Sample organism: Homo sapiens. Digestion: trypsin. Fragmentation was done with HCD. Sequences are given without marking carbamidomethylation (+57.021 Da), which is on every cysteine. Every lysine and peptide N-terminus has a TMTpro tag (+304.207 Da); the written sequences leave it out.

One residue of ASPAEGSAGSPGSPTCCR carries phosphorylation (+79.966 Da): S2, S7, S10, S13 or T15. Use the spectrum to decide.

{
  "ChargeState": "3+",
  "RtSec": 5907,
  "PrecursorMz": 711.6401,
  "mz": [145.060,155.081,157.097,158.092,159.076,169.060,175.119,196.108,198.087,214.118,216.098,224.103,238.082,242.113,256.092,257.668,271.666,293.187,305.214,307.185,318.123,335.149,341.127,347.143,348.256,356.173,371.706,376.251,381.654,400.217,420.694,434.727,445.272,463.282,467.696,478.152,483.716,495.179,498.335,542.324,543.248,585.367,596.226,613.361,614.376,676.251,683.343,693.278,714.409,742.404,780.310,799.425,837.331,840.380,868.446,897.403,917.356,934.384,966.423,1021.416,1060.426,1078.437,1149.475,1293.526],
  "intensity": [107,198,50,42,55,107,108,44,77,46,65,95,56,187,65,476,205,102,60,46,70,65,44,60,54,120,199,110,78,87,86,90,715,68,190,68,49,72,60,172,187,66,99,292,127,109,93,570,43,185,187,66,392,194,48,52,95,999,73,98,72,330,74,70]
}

The site is S2: AS[+79.9663]PAEGSAGSPGSPTCCR. ion(s): b2 at 543.248, b5 at 840.380 and y13 at 1293.526 | fits: S2 | does not fit: S7. Placement on S2 fits b2 at 543.248, b5 at 840.380 and y10 at 1078.437; placement on S10 does not. y7 at 837.331, y8 at 934.384 and y10 at 1078.437 will fit S2 but will not fit S13.

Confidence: very strong
Marked peaks: 145.06: GS internal | 155.08: PG internal | 158.09: y1-NH3 | 159.08: SA internal | 175.12: y1 | 198.09: GSA-H2O internal | 216.10: GSA internal | 224.10: GSP-H2O internal | 242.11: GSP internal | 305.21: whole tag | 318.12: y2-NH3 | 335.15: y2 | 347.14: y5^2 | 348.26: a1 | 376.25: b1 | 381.65: y6-H2O^2 | 445.27: b2-H3PO4 | 467.70: y8^2 | 478.15: y3-NH3 | 495.18: y3 | 542.32: b3-H3PO4 | 543.25: b2 | 596.23: y4 | 613.36: b4-H3PO4 | 676.25: y5-NH3 | 693.28: y5 | 742.40: b5-H3PO4 | 780.31: y6 | 799.43: b6-H3PO4 | 837.33: y7 | 840.38: b5 | 897.40: b6 | 917.36: y8-NH3 | 934.38: y8 | 966.42: b7-H2O | 1021.42: y9 | 1060.43: y10-H2O | 1078.44: y10 | 1149.48: y11 | 1293.53: y13